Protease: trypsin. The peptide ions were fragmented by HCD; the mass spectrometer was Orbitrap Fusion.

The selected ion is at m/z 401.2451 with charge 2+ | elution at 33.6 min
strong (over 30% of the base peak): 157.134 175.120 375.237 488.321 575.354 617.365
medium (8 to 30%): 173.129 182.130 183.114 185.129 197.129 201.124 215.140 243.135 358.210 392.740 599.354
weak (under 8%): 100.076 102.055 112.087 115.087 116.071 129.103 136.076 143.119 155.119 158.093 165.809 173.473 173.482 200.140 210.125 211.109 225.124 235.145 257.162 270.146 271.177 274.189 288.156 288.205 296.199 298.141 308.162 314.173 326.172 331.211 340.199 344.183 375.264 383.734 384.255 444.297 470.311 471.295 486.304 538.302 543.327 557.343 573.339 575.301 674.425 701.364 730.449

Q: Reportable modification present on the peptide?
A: Nope.

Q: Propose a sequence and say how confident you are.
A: ALEITVR (confidence 0.99)

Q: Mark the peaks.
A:
175.120 y(1)
274.189 y(2)
375.237 y(3)
488.321 y(4)
617.365 y(5)
730.449 y(6)
185.129 b(2)
314.173 b(3)
158.093 y(1)-NH3
257.162 y(2)-NH3
358.210 y(3)-NH3
470.311 y(4)-H2O
471.295 y(4)-NH3
599.354 y(5)-H2O
157.134 a(2)
173.129 int. TV-CO
183.114 int. TV-H2O
197.129 int. IT-H2O
201.124 int. TV
215.140 int. IT
225.124 int. LE-H2O
243.135 int. LE
326.172 int. EIT-H2O
344.183 int. EIT
102.055 imm. E
112.087 imm. R-NH3